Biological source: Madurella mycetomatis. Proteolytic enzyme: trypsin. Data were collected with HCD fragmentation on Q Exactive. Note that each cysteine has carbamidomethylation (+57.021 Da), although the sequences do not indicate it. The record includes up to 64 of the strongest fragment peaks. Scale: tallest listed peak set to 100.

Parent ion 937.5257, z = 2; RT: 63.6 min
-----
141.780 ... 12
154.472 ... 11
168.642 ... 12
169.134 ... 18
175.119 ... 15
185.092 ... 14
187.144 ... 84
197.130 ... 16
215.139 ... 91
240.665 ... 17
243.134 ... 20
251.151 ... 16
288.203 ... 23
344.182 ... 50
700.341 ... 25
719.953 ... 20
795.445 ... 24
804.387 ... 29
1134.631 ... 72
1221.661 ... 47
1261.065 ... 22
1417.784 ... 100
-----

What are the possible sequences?
1. TLELPVSPLEQIHEIR (high, 99%)

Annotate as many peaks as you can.
1417.784 [y12], 215.139 [b2], 187.144 [a2], 1134.631 [y9], 344.182 [b3], 1221.661 [y10], 795.445 [y6], 288.203 [y2], 243.134 [int(LE)], 197.130 [b2-H2O], 251.151 [int(IH)], 175.119 [y1], 185.092 [int(SP)]

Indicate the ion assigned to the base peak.
Peak m/z 1417.784 -> y12: the last 12 residues (PVSPLEQIHEIR), charge 1+.

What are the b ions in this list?
b2 and b3.